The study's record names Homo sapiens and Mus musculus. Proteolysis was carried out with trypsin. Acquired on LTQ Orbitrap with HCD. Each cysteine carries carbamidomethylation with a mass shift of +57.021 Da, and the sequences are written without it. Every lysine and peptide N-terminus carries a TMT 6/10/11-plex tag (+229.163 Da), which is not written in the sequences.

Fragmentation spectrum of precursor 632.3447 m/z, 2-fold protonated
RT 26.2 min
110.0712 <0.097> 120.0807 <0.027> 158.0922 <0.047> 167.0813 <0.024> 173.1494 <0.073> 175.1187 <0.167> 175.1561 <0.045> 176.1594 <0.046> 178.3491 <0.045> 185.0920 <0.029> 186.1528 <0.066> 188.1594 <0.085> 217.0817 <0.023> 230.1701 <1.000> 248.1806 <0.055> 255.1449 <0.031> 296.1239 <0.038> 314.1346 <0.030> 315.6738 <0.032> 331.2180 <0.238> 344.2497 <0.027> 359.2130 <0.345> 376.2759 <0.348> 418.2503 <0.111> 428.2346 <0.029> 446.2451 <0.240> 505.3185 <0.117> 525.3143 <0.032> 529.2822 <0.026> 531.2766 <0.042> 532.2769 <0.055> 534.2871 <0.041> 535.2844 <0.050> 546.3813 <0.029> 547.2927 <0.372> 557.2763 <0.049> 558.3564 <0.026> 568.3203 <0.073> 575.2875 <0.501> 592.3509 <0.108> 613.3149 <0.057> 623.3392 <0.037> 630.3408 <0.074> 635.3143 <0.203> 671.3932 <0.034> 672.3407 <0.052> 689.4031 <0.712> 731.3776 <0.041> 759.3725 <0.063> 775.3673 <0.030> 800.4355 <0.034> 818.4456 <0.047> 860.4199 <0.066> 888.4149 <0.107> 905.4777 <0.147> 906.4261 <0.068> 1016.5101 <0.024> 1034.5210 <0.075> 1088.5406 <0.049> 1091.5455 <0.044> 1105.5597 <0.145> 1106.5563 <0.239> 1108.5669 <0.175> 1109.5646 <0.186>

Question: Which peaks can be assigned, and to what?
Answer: 376.2759 y1 +K, 505.3185 y2 +E, 592.3509 y3 +S, 689.4031 y4 +P, 818.4456 y5 +E, 905.4777 y6 +S, 359.2130 b1 +E, 446.2451 b2 +S, 575.2875 b3 +E, 672.3407 b4 +P, 759.3725 b5 +S, 888.4149 b6 +E, 671.3932 y4-H2O, 800.4355 y5-H2O, 428.2346 b2-H2O, 557.2763 b3-H2O, 331.2180 a1, 418.2503 a2, 547.2927 a3, 731.3776 a5, 860.4199 a6, 623.3392 precursor-H2O 2+, 167.0813 internal PS-H2O, 185.0920 internal PS, 217.0817 internal SE, 296.1239 internal SEP-H2O, 314.1346 internal SEP, 230.1701 tag ion

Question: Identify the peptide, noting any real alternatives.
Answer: {"ESEPSEK": 0.99}

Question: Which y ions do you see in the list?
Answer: y1, y2, y3, y4, y5 and y6.

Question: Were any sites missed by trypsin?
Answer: Missed sites: 0.